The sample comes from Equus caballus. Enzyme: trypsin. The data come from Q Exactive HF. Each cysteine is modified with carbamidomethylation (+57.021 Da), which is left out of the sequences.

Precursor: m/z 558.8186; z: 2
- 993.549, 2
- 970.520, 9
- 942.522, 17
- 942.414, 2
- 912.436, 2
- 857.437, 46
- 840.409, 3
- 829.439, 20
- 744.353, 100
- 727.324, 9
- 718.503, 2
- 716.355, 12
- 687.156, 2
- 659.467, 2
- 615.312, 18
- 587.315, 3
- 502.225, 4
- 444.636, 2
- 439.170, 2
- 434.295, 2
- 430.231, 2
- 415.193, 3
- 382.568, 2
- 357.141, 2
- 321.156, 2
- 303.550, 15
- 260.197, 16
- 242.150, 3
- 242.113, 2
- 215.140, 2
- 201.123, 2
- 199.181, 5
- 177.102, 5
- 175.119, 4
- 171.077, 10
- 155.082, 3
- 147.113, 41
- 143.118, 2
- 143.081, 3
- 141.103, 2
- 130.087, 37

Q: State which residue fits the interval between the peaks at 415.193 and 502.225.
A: Observed difference: 87.032. Matching residue: serine (S). Residue mass: 87.032.

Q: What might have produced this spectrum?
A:
#1 RQ(+0.98)ESLELIK, secure

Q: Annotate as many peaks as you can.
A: 147.113: y1 +K | 260.197: y2 +I | 415.193: b3 +RQ(+0.98)E | 502.225: b4 +S | 615.312: b5 +L | 744.353: b6 +E | 857.437: b7 +L | 970.520: b8 +I | 130.087: y1-NH3 | 942.522: y8-H2O | 727.324: b6-NH3 | 840.409: b7-NH3 | 587.315: a5 | 716.355: a6 | 829.439: a7 | 201.123: int. SL

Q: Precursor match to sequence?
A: Error +3.6 ppm vs. calculated m/z 558.8166.

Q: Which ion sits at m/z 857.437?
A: At m/z 857.437: b7, corresponding to the first 7 residues (RQESLEL), charge 1+.

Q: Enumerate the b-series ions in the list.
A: b3, b4, b5, b6, b7 and b8.

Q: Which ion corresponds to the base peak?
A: Ion: b6. m/z: 744.353. Corresponds to the first 6 residues (RQESLE), charge 1+.